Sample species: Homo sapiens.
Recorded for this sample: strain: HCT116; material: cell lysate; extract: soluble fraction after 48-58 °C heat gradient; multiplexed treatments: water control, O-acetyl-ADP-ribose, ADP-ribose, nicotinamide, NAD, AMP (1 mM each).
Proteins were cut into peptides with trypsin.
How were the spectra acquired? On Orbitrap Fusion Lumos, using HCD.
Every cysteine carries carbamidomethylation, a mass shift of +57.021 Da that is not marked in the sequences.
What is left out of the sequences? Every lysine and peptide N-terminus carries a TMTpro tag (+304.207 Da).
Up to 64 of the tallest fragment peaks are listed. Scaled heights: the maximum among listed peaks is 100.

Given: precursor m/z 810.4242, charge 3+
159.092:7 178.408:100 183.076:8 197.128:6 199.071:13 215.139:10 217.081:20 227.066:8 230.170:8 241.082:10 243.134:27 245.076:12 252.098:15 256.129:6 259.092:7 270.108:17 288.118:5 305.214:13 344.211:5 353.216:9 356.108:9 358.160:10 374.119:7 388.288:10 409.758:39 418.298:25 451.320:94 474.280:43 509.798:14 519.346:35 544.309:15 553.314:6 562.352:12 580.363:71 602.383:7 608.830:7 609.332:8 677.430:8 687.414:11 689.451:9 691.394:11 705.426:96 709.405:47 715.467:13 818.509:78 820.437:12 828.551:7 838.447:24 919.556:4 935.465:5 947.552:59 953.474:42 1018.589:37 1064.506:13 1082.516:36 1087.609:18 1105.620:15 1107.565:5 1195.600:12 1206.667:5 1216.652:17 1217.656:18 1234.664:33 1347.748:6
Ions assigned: y1 = 451.320 | y2 = 580.363 | y3 = 709.405 | y4 = 838.447 | y5 = 953.474 | y6 = 1082.516 | y7 = 1195.600 | b1 = 418.298 | b2 = 519.346 | b3 = 705.426 | b4 = 818.509 | b5 = 947.552 | b6 = 1018.589 | b7 = 1105.620 | b8 = 1234.664 | b9 = 1347.748 | y2-H2O = 562.352 | y3-H2O = 691.394 | y4-H2O = 820.437 | y5-H2O = 935.465 | y6-H2O = 1064.506 | b3-H2O = 687.414 | b7-H2O = 1087.609 | b8-H2O = 1216.652 | a3 = 677.430 | a5 = 919.556 | a8 = 1206.667 | SE-H2O internal = 199.071 | LE-CO internal = 215.139 | SE internal = 217.081 | ED-H2O internal = 227.066 | EE-H2O internal = 241.082 | LE internal = 243.134 | ED internal = 245.076 | EE internal = 259.092 | EAS-H2O internal = 270.108 | EAS internal = 288.118 | EDE-H2O internal = 356.108 | IED internal = 358.160 | EDE internal = 374.119 | imm W = 159.092 | whole tag = 305.214 | b8-H2O isotope = 1217.656
ID: LTWLEASEIEDEEEK (confidence 99%)
Share of listed intensity explained: 75%
Cleavages seen: 14 of 14
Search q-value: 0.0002
Taxon: Homo sapiens